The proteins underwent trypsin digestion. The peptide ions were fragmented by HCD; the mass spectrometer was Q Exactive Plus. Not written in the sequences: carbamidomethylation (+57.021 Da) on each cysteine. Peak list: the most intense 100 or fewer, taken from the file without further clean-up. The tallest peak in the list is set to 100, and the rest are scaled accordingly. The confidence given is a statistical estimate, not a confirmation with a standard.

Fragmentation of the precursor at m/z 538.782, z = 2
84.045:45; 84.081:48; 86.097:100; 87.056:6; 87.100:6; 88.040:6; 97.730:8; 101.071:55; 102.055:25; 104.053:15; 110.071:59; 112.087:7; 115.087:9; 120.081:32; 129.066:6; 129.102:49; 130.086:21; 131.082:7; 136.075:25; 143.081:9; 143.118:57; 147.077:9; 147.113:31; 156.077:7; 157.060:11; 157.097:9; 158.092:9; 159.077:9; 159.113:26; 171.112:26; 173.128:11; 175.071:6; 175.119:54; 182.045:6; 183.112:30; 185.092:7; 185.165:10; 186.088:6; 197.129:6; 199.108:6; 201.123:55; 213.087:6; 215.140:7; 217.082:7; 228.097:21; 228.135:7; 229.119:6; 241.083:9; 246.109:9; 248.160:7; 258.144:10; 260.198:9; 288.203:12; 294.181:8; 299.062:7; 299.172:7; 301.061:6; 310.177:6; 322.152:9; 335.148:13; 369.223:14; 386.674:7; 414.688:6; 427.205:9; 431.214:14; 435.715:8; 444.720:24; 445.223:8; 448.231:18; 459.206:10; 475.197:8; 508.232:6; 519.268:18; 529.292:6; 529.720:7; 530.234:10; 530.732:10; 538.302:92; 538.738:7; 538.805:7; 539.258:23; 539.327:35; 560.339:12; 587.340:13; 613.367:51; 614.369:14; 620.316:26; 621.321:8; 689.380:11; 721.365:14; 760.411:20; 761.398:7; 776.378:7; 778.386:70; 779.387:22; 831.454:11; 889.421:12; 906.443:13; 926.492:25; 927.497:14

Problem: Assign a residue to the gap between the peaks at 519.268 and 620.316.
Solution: The observed gap, 101.048, agrees with the residue mass of threonine (T), 101.048.

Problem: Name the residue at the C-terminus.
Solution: R, that is, arginine.

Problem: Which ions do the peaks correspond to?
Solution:
* 84.045 = imm. Q-NH3
* 86.097 = imm. L/I
* 87.100 = imm. L/I isotope
* 101.071 = imm. Q
* 112.087 = imm. R-NH3
* 143.118 = a2
* 158.092 = y1-NH3
* 171.112 = b2
* 175.119 = y1
* 299.172 = b3
* 335.148 = y2
* 444.720 = y8-H2O++
* 445.223 = y8-H2O++ isotope
* 448.231 = y3
* 519.268 = y4
* 620.316 = y5
* 621.321 = y5 isotope
* 721.365 = y6
* 778.386 = y7
* 779.387 = y7 isotope
* 889.421 = y8-NH3
* 906.443 = y8

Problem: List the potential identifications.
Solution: GLQGTTALCR [confident, 99%]

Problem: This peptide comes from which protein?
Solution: Methyltransferase HEMK2 (Hemk2, Q6SKR2), residues 190 to 199 (other genes whose proteins hold it: 1).

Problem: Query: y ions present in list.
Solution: y1, y2, y3, y4, y5, y6, y7 and y8.